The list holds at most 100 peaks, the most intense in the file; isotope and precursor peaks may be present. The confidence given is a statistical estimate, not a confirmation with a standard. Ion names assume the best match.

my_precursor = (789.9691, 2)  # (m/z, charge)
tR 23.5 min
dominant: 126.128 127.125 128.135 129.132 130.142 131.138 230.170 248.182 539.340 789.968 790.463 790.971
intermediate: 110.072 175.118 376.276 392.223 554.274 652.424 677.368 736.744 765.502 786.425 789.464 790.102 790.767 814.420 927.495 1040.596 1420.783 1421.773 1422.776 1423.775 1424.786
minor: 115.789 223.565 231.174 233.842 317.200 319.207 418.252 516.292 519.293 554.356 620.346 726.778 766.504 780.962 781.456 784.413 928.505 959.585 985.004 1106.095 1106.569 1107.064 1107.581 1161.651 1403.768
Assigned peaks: y1 +K(tmt) at 376.276, y2 +Y at 539.340, y3 +I at 652.424, y4 +L at 765.502, y6 +GH at 959.585, b1 +(tmt)-S at 317.200, b2 +T at 418.252, b3 +T at 519.293, b4 +T at 620.346, b5 +G at 677.368, b6 +H at 814.420, b7 +L at 927.495, b8 +I at 1040.596, p-H2O^2 at 780.962, p^2 at 789.968, imm(H) at 110.072, intact tag at 230.170, reporter at 126.128, reporter at 127.125, reporter at 128.135, reporter at 129.132, reporter at 130.142, reporter at 131.138, intact tag 13C at 231.174, y4 13C at 766.504, p^2 13C at 790.463, p^2 13C2 at 790.971, b7 13C at 928.505
Best match: (tmt)-STTTGHLIYK(tmt), probability 99%
Mods: a TMT 6/10/11-plex tag on the N-terminus and a TMT 6/10/11-plex tag on K10; Calculated mass: 1577.9183 Da; Error: +3.4 ppm; Observed mass: 1577.924 Da; Order not fixed by the main ion series: none

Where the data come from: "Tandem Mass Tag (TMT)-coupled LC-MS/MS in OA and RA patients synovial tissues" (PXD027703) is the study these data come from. Taxon: Homo sapiens. Recorded for this sample: run type: fraction series; material: synovial tissue; mixed groups: rheumatoid arthritis pools and osteoarthritis pools; extract: high pH reversed-phase peptide fraction. Proteolysis: trypsin. Recorded with HCD fragmentation (instrument: Q Exactive).